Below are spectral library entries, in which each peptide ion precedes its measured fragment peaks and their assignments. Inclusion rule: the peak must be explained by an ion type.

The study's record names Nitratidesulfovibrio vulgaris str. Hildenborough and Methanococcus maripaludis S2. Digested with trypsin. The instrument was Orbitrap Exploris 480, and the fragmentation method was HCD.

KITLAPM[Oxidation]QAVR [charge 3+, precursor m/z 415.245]
• 101.071, 82 "Imm-Q"
• 175.119, 232 "y1"
• 187.144, 116 "internal IT-28"
• 215.139, 161 "internal IT"
• 245.096, 151 "internal PM[Oxidation]"
• 274.188, 155 "y2"
• 286.176, 74 "internal TLA"
• 327.191, 346 "y6-64^2"
• 345.225, 367 "y3"
• 350.676, 200 "y6-17^2"
• 359.190, 896 "y6^2"
• 428.324, 78 "a4"
• 455.274, 80 "y4-18"
• 456.256, 180 "y4-17"
• 456.321, 173 "b4"
• 473.284, 999 "y4"
• 499.362, 241 "a5"
• 509.347, 79 "b5-18"
• 510.328, 110 "b5-17"
• 527.356, 973 "b5"
• 556.320, 259 "y5-64"
• 603.295, 72 "y5-17"
• 620.319, 290 "y5"
• 653.373, 334 "y6-64"
• 717.373, 230 "y6"
• 724.411, 97 "y7-64"
Posterior probability: 99%

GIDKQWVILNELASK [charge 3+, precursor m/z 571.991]
• 129.103, 286 "y1-18"
• 143.118, 392 "a2"
• 159.092, 180 "Imm-W"
• 234.145, 180 "y2"
• 305.183, 251 "y3"
• 357.176, 240 "internal LNE"
• 418.267, 234 "y4"
• 470.265, 125 "internal ILNE"
• 542.300, 230 "b5"
• 547.312, 167 "y5"
• 558.268, 130 "internal DKQW"
• 661.353, 915 "y6"
• 700.377, 106 "a6"
• 728.374, 795 "b6"
• 774.437, 999 "y7"
• 827.444, 736 "b7"
• 887.523, 806 "y8"
• 940.531, 309 "b8"
Posterior probability: 99%

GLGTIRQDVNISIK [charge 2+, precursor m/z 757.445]
• 129.102, 794 "y1-18"
• 130.087, 367 "y1-17"
• 143.118, 196 "a2"
• 147.113, 929 "y1"
• 242.187, 110 "y2-18"
• 260.197, 544 "y2"
• 272.161, 125 "internal LGT"
• 347.230, 843 "y3"
• 460.315, 191 "y4"
• 518.783, 113 "b10-18^2"
• 519.274, 140 "b10-17^2"
• 527.786, 491 "b10^2"
• 574.359, 137 "y5"
• 584.330, 272 "b11^2"
• 618.840, 556 "b12-18^2"
• 627.845, 334 "b12^2"
• 672.382, 120 "y12^2"
• 673.426, 317 "y6"
• 748.438, 456 "prec-18^2"
• 841.454, 628 "b8"
• 940.523, 419 "b9"
• 1054.567, 999 "b10"
• 1139.656, 482 "a11"
• 1167.652, 682 "b11"
• 1236.674, 545 "b12-18"
• 1254.682, 939 "b12"
• 1339.774, 362 "a13"
• 1367.767, 604 "b13"
Posterior probability: 99%